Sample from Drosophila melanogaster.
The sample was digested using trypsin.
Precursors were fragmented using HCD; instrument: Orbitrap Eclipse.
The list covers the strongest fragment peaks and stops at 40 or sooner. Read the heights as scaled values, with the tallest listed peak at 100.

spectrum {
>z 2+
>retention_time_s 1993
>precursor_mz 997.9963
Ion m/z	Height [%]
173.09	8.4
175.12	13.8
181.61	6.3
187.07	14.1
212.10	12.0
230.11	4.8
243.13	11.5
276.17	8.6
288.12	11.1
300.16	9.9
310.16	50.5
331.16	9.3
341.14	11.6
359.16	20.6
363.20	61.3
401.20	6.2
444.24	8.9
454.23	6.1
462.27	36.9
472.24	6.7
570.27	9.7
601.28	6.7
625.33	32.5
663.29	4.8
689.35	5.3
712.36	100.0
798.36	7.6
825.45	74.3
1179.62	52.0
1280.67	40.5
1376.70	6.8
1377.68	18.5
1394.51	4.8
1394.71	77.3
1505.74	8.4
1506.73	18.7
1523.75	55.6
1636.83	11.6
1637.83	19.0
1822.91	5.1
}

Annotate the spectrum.
| m/z | ion |
|---|---|
| 175.12 | y1 |
| 276.17 | y2 |
| 363.20 | y3 |
| 462.27 | y4 |
| 625.33 | y5 |
| 712.36 | y6 |
| 825.45 | y7 |
| 1179.62 | y8 |
| 1280.67 | y9 |
| 1394.71 | y10 |
| 1523.75 | y11 |
| 1636.83 | y12 |
| 173.09 | b2 |
| 230.11 | b3 |
| 359.16 | b4 |
| 472.24 | b5 |
| 601.28 | b6 |
| 1376.70 | y10-H2O |
| 1377.68 | y10-NH3 |
| 689.35 | y10-NH3^2+ |
| 1505.74 | y11-H2O |
| 1506.73 | y11-NH3 |
| 212.10 | b3-H2O |
| 341.14 | b4-H2O |
| 454.23 | b5-H2O |
| 798.36 | b8-H2O |
| 331.16 | a4 |
| 444.24 | a5 |
| 187.07 | internal-GE |
| 243.13 | internal-EL |
| 288.12 | internal-TGE |
| 300.16 | internal-GEL |
| 401.20 | internal-TGEL |
| 570.27 | internal-NTK(bio) |
| 1637.83 | y12 isotope |

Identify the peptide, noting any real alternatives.
ATGELENTK(bio)LSYVSTR
Match probability: 90%

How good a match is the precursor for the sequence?
Theoretical m/z = 997.9962, thus error = +0.1 ppm.

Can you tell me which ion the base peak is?
The signal at m/z 712.36 corresponds to y6, namely the last 6 residues (SYVSTR), charge 1+.